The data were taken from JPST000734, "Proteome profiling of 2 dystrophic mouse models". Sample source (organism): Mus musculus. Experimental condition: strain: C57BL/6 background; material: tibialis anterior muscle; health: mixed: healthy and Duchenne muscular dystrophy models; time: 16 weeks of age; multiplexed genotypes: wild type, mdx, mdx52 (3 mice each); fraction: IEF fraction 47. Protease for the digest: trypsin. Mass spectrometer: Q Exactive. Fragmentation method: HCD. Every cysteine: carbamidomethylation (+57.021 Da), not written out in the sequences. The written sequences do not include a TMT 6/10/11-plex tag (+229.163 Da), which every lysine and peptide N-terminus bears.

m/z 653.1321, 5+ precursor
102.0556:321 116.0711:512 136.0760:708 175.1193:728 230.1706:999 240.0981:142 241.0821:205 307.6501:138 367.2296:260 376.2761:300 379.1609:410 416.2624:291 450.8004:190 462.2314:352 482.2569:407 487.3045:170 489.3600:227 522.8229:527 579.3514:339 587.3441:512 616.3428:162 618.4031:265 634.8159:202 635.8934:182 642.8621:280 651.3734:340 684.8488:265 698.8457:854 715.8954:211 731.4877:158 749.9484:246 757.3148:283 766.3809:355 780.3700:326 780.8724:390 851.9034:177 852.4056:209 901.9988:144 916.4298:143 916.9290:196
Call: HDCDLLREQYE[+14.0157]EEQE[+14.0157]GKAELQR 50%; or HDCDLLREQYE[+14.0157]EEQEGKAE[+14.0157]LQR 20%; or HDCDLLREQYE[+14.0157]EE[+14.0157]QEGKAELQR 10%; or something unlisted 20%
The doubt is over which residue is modified.
Neutral mass: 3260.624 Da
Labelled peaks, taking the likeliest candidate: 175.12: y1; 416.26: y3; 616.34: y5; 487.30: y6²⁺; 587.34: y8²⁺; 651.37: y9²⁺; 715.90: y10²⁺; 367.23: b1; 482.26: b2; 757.31: b4; 379.16: b4²⁺; 634.82: b8²⁺; 698.85: b9²⁺; 851.90: b11²⁺; 916.43: b12²⁺; 642.86: y9-NH3²⁺; 102.06: imm E; 136.08: imm Y; 230.17: whole tag; 852.41: b11²⁺+i; 916.93: b12²⁺+i